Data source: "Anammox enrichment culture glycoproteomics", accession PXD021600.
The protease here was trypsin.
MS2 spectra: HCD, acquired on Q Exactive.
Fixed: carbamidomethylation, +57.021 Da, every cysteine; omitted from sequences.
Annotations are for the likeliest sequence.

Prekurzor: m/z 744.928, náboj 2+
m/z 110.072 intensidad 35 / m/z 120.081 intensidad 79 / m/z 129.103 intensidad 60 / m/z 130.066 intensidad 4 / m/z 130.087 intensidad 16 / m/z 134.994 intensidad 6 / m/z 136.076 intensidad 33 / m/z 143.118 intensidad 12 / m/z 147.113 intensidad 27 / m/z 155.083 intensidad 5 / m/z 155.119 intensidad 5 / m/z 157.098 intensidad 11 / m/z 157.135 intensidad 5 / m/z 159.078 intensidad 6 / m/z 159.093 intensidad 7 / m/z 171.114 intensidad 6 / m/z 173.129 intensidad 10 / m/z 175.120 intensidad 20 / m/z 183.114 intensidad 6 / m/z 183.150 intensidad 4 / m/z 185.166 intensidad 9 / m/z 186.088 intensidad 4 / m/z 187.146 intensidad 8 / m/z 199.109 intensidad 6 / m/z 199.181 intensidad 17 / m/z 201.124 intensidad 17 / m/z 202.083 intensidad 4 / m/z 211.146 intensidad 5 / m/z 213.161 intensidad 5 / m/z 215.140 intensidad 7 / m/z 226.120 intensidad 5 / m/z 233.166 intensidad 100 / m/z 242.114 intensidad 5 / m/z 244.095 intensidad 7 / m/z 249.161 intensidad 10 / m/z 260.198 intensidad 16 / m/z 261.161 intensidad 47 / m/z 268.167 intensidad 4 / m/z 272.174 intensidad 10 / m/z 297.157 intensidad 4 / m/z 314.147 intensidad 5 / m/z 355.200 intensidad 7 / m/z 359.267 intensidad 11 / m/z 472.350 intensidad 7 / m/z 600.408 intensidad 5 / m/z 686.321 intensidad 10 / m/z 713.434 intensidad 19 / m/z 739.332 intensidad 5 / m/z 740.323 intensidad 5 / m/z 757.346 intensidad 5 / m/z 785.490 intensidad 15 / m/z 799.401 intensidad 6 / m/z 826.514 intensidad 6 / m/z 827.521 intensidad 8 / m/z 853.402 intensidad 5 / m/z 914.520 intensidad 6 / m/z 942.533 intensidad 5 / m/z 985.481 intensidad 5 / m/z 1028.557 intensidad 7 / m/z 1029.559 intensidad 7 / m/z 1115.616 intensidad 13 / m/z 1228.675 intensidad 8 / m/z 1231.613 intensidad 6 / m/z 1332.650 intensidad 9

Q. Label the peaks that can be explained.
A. 147.113 -> y1, 260.198 -> y2, 359.267 -> y3, 472.350 -> y4, 600.408 -> y5, 785.490 -> y7, 914.520 -> y8, 1115.616 -> y10, 1228.675 -> y11, 261.161 -> b2, 129.103 -> y1-H2O, 130.087 -> y1-NH3, 233.166 -> a2, 173.129 -> int LS-CO, 183.114 -> int LS-H2O, 185.166 -> int IV-CO, 186.088 -> int GQ, 201.124 -> int LS, 202.083 -> int SN, 213.161 -> int IV, 244.095 -> int NE, 314.147 -> int GQQ, 120.081 -> imm(F)

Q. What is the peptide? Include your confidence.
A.
1) FILSNEGQQIVIK: 0.99